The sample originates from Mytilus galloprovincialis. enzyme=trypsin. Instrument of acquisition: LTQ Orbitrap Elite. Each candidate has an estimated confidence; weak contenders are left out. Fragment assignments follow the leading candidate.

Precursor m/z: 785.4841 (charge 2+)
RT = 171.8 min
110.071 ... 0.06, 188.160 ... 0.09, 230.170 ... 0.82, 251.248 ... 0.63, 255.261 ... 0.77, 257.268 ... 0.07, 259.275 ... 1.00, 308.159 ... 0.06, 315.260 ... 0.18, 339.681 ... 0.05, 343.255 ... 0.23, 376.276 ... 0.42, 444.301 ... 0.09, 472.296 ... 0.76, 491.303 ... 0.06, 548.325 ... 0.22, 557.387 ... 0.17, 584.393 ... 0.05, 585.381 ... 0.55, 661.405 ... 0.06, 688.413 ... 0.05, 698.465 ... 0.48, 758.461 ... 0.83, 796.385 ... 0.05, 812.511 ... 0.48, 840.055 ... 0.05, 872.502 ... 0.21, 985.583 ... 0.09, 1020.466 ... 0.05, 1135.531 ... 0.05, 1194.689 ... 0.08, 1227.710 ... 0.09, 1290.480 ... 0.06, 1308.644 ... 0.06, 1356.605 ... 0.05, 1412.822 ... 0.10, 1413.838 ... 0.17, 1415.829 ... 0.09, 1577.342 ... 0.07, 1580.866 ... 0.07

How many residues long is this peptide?
It has 10 residues.

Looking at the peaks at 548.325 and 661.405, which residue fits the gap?
The separation is 113.080, consistent with leucine or isoleucine (L/I) at residue mass 113.084.

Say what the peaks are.
376.276 (y1), 491.303 (y2), 548.325 (y3), 661.405 (y4), 758.461 (y5), 872.502 (y6), 985.583 (y7), 1227.710 (y9), 343.255 (b1), 472.296 (b2), 585.381 (b3), 698.465 (b4), 812.511 (b5), 1194.689 (b9), 315.260 (a1), 444.301 (a2), 557.387 (a3), 230.170 (intact tag)

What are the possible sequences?
(tmt)-IELLNPLGDK(tmt) - secure, 99%